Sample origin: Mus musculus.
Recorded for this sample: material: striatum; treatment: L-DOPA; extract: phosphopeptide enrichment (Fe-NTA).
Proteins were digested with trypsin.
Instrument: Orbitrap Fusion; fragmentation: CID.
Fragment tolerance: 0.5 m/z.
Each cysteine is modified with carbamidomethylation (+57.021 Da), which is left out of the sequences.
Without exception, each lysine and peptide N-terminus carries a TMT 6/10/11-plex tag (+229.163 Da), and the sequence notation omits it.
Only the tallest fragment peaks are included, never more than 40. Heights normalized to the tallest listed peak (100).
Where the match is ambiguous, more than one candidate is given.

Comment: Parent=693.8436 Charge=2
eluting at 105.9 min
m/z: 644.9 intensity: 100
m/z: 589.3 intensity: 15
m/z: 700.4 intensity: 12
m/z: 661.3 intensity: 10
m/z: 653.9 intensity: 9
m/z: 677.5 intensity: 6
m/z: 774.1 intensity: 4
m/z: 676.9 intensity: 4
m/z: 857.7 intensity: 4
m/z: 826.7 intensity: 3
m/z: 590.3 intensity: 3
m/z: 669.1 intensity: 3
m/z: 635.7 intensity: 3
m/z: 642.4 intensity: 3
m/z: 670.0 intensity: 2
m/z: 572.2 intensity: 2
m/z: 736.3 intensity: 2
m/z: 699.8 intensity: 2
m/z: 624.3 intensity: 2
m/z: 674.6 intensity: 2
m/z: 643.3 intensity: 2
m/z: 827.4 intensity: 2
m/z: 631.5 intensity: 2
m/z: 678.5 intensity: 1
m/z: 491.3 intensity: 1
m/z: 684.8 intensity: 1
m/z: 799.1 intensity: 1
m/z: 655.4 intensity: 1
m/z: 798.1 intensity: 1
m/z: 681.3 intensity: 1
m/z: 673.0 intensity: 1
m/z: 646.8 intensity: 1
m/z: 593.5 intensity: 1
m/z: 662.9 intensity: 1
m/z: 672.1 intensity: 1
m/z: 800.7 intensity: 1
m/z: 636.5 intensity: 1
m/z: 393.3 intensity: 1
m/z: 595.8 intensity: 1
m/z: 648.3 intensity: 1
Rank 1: GCLAS(+79.97)PVFAR, probability 0.90
Elemental formula: C55[13C]4H97N15[15N]O18PS; Mass error: -0.2 ppm; Matched intensity: 61%; From protein: Regulator of G-protein signaling 9 (Rgs9, O54828); Position in protein: 584-593; Observed mass: 1385.673 Da; Order not shown by the fragments: G1-S5, P6-R10
Fragment ions: 644.9: precursor-H3PO4^2 | 589.3: y5 | 700.4: b5-H3PO4 | 590.3: y5 isotope | 572.2: y5-NH3